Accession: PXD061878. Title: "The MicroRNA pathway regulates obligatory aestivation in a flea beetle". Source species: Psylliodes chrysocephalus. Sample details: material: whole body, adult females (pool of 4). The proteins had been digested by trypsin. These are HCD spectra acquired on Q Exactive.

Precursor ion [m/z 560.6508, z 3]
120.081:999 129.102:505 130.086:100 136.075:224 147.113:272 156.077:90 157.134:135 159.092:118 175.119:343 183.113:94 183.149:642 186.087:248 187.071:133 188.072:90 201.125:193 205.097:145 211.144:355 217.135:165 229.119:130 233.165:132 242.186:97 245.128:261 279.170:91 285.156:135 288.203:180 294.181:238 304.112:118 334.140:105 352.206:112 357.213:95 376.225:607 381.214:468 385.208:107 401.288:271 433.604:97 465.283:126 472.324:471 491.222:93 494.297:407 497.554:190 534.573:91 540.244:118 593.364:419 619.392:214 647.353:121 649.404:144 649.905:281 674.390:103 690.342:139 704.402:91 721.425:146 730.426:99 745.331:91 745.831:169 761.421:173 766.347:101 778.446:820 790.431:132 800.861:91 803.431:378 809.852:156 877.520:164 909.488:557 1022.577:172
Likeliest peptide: LKDIFGEVGQVLSFK
Reliability: 99%
Close rivals: none close
Calculated monoisotopic mass: 1678.9294 Da
Precursor mass error: +0.7 ppm
Intensity explained: 40%
Backbone bonds with an ion: 11 of 14
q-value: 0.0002
Protein match: RRM domain-containing protein (PSYICH_LOCUS10393, A0A9P0D320)
Protein positions: 30-44
Residues whose order the peaks leave open: L1-K2, I4-G6
Peak identities: {"120.081": "immonium F", "778.446": "y7+", "129.102": "y1-H2O+", "381.214": "y3+", "593.364": "y5+", "494.297": "y4+", "803.431": "b7+", "147.113": "y1+", "294.181": "y2+", "761.421": "y7-NH3+", "877.520": "y8+", "721.425": "y6+", "285.156": "int(VGQ)", "334.140": "int(FGE)", "674.390": "b6+", "130.086": "y1-NH3+", "242.186": "b2+", "357.213": "b3+", "704.402": "y6-NH3+"}